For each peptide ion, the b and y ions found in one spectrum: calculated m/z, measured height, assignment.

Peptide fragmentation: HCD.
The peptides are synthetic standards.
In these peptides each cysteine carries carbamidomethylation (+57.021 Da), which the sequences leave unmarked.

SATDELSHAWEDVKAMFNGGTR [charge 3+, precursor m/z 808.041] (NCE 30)
159.0764 / 254 (b2)
175.1190 / 263 (y1)
375.1510 / 101 (b4)
390.2096 / 101 (y4)
491.2504 / 300 (y9++)
540.7845 / 461 (y10++)
598.2980 / 123 (y11++)
651.3209 / 284 (y6)
755.8590 / 146 (y13++)
782.3614 / 455 (y7)
791.3776 / 232 (y14++)
820.8812 / 158 (b15++)
853.3985 / 999 (y8)
859.9070 / 181 (y15++)
903.4230 / 398 (y16++)
912.4058 / 123 (b9)
959.9356 / 164 (b17++)
959.9651 / 164 (y17++)
981.4935 / 276 (y9)
1024.4863 / 146 (y18++)
1132.5237 / 123 (y20++)
1342.5546 / 310 (b12)
1441.6230 / 106 (b13)

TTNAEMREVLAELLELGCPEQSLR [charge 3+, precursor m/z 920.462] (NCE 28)
175.1190 / 49 (y1)
203.1026 / 15 (b2)
288.2030 / 18 (y2)
365.1981 / 35 (y6++)
375.2350 / 76 (y3)
445.2134 / 66 (y7++)
503.2936 / 40 (y4)
516.7426 / 29 (b9++)
530.2662 / 42 (y9++)
573.2846 / 72 (b10++)
608.8032 / 89 (b11++)
651.3295 / 30 (y11++)
673.3245 / 525 (b12++)
729.3890 / 563 (y6)
729.8665 / 356 (b13++)
772.3929 / 21 (y13++)
786.4085 / 152 (b14++)
804.3669 / 15 (b7)
850.9298 / 160 (b15++)
889.4196 / 344 (y7)
907.4719 / 15 (b16++)
933.4095 / 19 (b8)
946.4411 / 999 (y8)
1032.4779 / 77 (b9)
1059.5251 / 245 (y9)
1145.5619 / 108 (b10)
1188.5677 / 212 (y10)
1216.5990 / 82 (b11)
1301.6519 / 81 (y11)
1345.6416 / 175 (b12)
1414.7358 / 21 (y12)
1458.7257 / 97 (b13)
1571.8098 / 45 (b14)
1700.8524 / 39 (b15)

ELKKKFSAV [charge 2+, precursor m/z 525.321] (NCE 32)
118.0863 / 433 (y1)
189.1234 / 606 (y2)
243.1339 / 190 (b2)
404.2580 / 968 (y7++)
460.8000 / 782 (y8++)
466.7818 / 961 (b8++)
551.3188 / 648 (y5)
679.4138 / 999 (y6)
807.5087 / 881 (y7)

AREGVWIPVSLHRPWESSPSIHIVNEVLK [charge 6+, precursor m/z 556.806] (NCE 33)
147.1128 / 423 (y1)
228.1455 / 43 (b2)
260.1969 / 264 (y2)
350.1823 / 193 (b6++)
357.1881 / 44 (b3)
359.2653 / 69 (y3)
406.7243 / 50 (b7++)
414.2096 / 367 (b4)
416.9152 / 18 (y11+++)
476.2847 / 364 (y8++)
488.3079 / 21 (y4)
501.2844 / 21 (b13+++)
513.2780 / 773 (b5)
532.8268 / 18 (y9++)
548.3009 / 64 (b10++)
576.3428 / 41 (y10++)
602.3508 / 92 (y5)
612.3281 / 49 (y16+++)
624.8691 / 146 (y11++)
664.3618 / 62 (y17+++)
668.3852 / 44 (y12++)
673.3724 / 52 (b12++)
699.3573 / 999 (b6)
701.4192 / 229 (y6)
710.0481 / 124 (y18+++)
711.9012 / 36 (y13++)
747.7428 / 37 (y19+++)
776.4225 / 38 (y14++)
776.7535 / 535 (y20+++)
809.7763 / 134 (y21+++)
812.4413 / 73 (b7)
814.5033 / 207 (y7)
842.1272 / 133 (y22+++)
917.9885 / 43 (y16++)
951.5622 / 109 (y8)

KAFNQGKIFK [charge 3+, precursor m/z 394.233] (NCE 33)
147.1128 / 764 (y1)
200.1394 / 81 (b2)
231.1290 / 26 (b4++)
294.1812 / 999 (y2)
295.1583 / 18 (b5++)
296.6945 / 28 (y5++)
347.2078 / 192 (b3)
407.2653 / 484 (y3)
417.7452 / 160 (y7++)
461.2507 / 228 (b4)
491.2794 / 135 (y8++)
526.7980 / 125 (y9++)
535.3602 / 126 (y4)
589.3093 / 37 (b5)
592.3817 / 595 (y5)
646.3307 / 136 (b6)
720.4403 / 198 (y6)
774.4257 / 106 (b7)
834.4832 / 414 (y7)
981.5516 / 30 (y8)

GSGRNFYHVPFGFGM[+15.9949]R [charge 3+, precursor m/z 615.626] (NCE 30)
175.1190 / 20 (y1)
379.1758 / 4 (y3)
391.6826 / 6 (b7++)
414.1971 / 226 (y7++)
460.2121 / 999 (b8++)
463.7313 / 20 (y8++)
509.7463 / 281 (b9++)
526.2442 / 17 (y4)
558.2727 / 6 (b10++)
583.2657 / 92 (y5)
619.2947 / 27 (b6)
660.3176 / 4 (b12++)
730.3341 / 84 (y6)
782.3580 / 219 (b7)
827.3868 / 571 (y7)
919.4169 / 141 (b8)
926.4553 / 30 (y8)
1018.4854 / 129 (b9)
1063.5142 / 5 (y9)

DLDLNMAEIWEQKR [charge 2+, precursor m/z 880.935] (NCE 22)
175.1190 / 429 (y1)
229.1183 / 396 (b2)
344.1452 / 527 (b3)
431.2725 / 215 (y3)
457.2293 / 199 (b4)
560.3151 / 290 (y4)
571.2722 / 254 (b5)
652.8244 / 453 (y10++)
702.3127 / 241 (b6)
709.3665 / 999 (y11++)
746.3944 / 821 (y5)
766.8799 / 678 (y12++)
773.3498 / 156 (b7)
823.4219 / 704 (y13++)
859.4785 / 628 (y6)
902.3924 / 233 (b8)
988.5211 / 638 (y7)
1015.4765 / 233 (b9)
1059.5582 / 711 (y8)
1190.5986 / 316 (y9)
1304.6416 / 440 (y10)